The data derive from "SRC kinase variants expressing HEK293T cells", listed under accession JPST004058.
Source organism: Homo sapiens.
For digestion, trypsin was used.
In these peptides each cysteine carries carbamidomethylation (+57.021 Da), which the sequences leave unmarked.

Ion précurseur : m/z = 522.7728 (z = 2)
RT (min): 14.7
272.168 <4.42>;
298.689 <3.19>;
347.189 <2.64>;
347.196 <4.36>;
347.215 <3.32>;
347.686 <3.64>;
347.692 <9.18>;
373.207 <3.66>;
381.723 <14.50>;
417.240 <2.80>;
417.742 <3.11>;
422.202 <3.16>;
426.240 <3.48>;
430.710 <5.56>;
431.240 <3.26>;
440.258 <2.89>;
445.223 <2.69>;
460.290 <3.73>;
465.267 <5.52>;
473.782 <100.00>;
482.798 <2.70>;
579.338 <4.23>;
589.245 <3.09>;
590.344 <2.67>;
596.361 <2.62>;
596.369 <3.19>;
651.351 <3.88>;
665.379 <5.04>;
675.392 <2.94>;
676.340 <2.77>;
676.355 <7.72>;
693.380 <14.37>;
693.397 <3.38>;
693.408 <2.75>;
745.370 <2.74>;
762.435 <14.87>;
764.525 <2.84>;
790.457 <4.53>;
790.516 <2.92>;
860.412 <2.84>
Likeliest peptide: LAPS(ph)PARPR
Conf.: confident, 99%
Next best: none in contention
Modified residues: phosphorylation on S4
Chemical formula: C42H74N15O14P
Error: +3.2 ppm
Matched intensity: 59%
Cleavages seen: 3 of 8
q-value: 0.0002
Neutral mass: 1043.531 Da
What each peak is:
473.782  p-H3PO4++
762.435  y7-H3PO4
381.723  y7-H3PO4++
430.710  y7++
665.379  y6-H3PO4
272.168  y2
579.338  y5-NH3
589.245  int. PS(ph)PAR
675.392  b7-H3PO4
860.412  y7
417.240  y8-H3PO4++
596.361  y5